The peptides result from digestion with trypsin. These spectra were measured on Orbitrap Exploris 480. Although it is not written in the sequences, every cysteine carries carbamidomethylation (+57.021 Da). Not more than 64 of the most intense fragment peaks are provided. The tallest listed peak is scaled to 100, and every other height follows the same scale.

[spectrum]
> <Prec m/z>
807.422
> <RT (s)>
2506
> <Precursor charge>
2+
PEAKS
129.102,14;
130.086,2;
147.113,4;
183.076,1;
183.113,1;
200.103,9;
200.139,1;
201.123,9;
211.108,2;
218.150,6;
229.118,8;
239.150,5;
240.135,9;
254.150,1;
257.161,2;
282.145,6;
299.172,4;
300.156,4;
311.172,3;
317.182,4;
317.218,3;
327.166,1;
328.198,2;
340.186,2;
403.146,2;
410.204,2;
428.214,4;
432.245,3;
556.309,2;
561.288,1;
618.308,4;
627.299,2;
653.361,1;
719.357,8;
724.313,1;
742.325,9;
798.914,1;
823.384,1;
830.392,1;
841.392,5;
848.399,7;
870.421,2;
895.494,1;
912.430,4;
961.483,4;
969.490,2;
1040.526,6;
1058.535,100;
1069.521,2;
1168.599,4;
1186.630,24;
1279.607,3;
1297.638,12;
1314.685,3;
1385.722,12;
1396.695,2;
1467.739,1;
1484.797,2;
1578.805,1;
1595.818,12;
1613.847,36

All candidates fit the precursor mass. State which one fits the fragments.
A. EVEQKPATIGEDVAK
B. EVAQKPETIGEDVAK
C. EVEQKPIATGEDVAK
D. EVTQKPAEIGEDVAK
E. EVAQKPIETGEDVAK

The answer is EVAQKPIETGEDVAK, option E. How many b and y ions match? 12 for A, 20 for B, 14 for C, 12 for D and 23 for E.

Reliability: very high, 99%
Assignments:
y1-18	129.102
y1-17	130.086
y1	147.113
AQ internal	200.103
y2-18	200.139
a2	201.123
b2-18	211.108
y2	218.150
b2	229.118
QK internal	257.161
b3-18	282.145
VAQ internal	299.172
b3	300.156
y3	317.218
AQK internal	328.198
PIE internal	340.186
TGED internal	403.146
b4-18	410.204
b4	428.214
y4	432.245
b5	556.309
y5	561.288
y6	618.308
PIETGE internal	627.299
b6	653.361
y7	719.357
p-17^2	798.914
y8-18	830.392
y8	848.399
b8	895.494
y9	961.483
y10-18	1040.526
y10	1058.535
y11	1186.630
b12-18	1279.607
b12	1297.638
y12	1314.685
y13	1385.722
b13	1396.695
b14	1467.739
y14	1484.797
p	1613.847